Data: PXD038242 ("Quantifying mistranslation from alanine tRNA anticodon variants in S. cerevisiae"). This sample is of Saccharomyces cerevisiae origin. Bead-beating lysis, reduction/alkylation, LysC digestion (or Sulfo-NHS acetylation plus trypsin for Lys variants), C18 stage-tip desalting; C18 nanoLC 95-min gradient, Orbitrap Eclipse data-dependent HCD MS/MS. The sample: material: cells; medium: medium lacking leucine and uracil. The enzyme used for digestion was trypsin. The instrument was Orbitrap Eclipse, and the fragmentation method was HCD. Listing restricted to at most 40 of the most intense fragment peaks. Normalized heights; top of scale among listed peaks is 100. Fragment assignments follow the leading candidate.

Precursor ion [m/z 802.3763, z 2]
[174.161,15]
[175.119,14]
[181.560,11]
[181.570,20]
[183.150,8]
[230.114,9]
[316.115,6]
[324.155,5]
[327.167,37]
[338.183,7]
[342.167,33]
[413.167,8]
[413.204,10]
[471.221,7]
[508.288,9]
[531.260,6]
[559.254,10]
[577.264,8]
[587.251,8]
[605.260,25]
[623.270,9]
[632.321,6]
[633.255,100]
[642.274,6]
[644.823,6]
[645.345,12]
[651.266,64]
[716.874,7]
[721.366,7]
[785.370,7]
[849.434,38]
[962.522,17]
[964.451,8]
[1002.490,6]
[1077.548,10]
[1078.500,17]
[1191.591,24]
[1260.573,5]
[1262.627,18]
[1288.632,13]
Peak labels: y1+ +R (175.119) | y6+ (721.366) | y7+ +Q (849.434) | y8+ +D (964.451) | y9+ +N (1078.500) | y10+ +I (1191.591) | y11+ +P (1288.632) | y11++ (644.823) | b3+ +[+42.0106]-SAD (316.115) | b4+ +P (413.167) | b6-NH3+ (623.270) | internal INDQ (471.221)
Likeliest peptide: [+42.0106]-SADPINDQSSLC[+57.0215]VR
Confidence: almost certain
Other possibilities: none
Mods: acetylation on the N-terminus and carbamidomethylation on C12
Monoisotopic mass: 1602.7308 Da
Mass error: +4.5 ppm
Matched intensity: 25%
Cleavages seen: 7 of 13
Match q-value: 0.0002
Neutral mass: 1602.738 Da
Residues whose order the peaks leave open: S1-D3, S9-V13